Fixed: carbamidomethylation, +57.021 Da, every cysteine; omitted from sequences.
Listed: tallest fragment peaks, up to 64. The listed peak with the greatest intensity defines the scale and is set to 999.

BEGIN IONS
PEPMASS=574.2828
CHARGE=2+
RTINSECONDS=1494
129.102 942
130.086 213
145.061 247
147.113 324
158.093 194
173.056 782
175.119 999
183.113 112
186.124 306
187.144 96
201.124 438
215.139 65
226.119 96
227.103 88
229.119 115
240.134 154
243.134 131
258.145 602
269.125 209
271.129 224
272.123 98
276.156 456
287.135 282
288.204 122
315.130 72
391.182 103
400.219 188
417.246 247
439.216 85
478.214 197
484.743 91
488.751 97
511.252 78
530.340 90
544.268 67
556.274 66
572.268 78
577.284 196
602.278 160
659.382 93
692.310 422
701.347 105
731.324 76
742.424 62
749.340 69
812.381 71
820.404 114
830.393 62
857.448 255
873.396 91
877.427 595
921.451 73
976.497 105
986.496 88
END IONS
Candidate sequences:
- (+42.01)-EVGKDVSDEK, probable
Chemical formula: C47H78N12O21 | Taxon: Homo sapiens | Observed mass: 1146.551 Da
Assignments:
  129.102 y1-H2O+
  130.086 y1-NH3+
  147.113 y1+
  243.134 a2+
  258.145 y2-H2O+
  271.129 b2+
  276.156 y2+
  391.182 y3+
  400.219 VGKD internal
  439.216 y8++
  478.214 y4+
  488.751 y9++
  577.284 y5+
  692.310 y6+
  820.404 y7+
  877.427 y8+
  976.497 y9+

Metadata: The sample analysed here came from Homo sapiens. Recorded for this sample: clinical group: histologically normal; time: fetal; material: liver; extract: basic reversed-phase peptide fractionation; method: basic reversed-phase fractionation, LTQ Orbitrap Elite; fraction: 15. Proteolysis: trypsin. Peptide fragmentation: HCD.